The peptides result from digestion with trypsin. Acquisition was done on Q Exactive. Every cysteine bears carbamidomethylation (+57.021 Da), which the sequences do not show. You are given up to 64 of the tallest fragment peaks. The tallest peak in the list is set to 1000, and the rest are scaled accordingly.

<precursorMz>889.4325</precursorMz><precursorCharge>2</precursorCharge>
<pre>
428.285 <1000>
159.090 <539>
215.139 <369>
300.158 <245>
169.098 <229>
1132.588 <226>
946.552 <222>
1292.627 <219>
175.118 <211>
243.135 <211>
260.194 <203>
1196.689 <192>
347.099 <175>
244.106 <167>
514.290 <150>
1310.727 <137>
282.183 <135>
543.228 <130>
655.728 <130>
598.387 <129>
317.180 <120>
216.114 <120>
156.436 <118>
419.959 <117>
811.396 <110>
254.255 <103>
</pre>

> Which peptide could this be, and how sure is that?
1) LEGWCDAYNAGLPALK (firm, 99%)

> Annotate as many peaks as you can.
260.194 → y2
428.285 → y4
598.387 → y6
946.552 → y9
1132.588 → y11
1292.627 → y12
243.135 → b2
300.158 → b3
215.139 → a2
169.098 → int PA
216.114 → int GW-CO
244.106 → int GW
282.183 → int LPA
347.099 → int CDA
159.090 → Imm-W

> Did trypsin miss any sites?
Zero.

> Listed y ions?
y2, y4, y6, y9, y11 and y12.

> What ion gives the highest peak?
Ion: y4. m/z: 428.285. Corresponds to the last 4 residues (PALK), charge 1+.

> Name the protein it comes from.
Corrinoid adenosyltransferase (Rv1314c, P9WP99), residues 100 to 115.